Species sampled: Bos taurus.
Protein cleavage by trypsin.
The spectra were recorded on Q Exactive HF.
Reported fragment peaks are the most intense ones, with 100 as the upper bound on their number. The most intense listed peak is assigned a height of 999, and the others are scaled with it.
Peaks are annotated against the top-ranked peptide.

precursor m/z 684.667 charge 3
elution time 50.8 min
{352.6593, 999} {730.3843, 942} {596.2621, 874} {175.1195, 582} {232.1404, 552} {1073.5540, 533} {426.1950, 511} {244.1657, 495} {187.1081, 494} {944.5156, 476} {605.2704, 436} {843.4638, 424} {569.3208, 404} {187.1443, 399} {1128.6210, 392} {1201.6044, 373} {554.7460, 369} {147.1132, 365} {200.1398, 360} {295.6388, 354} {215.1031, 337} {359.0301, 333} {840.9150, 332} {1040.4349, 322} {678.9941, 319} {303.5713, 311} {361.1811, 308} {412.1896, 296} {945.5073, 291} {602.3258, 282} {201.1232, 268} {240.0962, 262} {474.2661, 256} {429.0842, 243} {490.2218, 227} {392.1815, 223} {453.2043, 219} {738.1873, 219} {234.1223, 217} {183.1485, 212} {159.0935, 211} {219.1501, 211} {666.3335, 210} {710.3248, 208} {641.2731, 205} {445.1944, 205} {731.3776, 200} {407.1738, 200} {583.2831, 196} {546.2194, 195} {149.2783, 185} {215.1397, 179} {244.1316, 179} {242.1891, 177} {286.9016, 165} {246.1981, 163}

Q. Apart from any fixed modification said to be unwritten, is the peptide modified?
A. No modification to report.

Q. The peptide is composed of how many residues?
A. 17 residues in total.

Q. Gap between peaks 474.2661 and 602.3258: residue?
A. The gap equals 128.0597 and corresponds to glutamine (Q), which has a residue mass of 128.0586.

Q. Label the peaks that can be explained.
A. 175.1195 y1, 232.1404 y2, 361.1811 y3, 474.2661 y4, 602.3258 y5, 730.3843 y6, 843.4638 y7, 944.5156 y8, 1073.5540 y9, 1201.6044 y10, 453.2043 b4, 295.6388 b5²⁺, 352.6593 b6²⁺, 426.1950 b7²⁺, 490.2218 b8²⁺, 554.7460 b9²⁺, 605.2704 b10²⁺, 666.3335 y11-NH3²⁺, 840.9150 y14-H2O²⁺, 596.2621 b10-H2O²⁺, 678.9941 p-NH3³⁺, 187.1443 internal TI-CO, 215.1397 internal TI

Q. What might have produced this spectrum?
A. HSEVHNFQETIQQLEGR
Match confidence: 99%

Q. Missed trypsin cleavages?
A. The peptide contains none.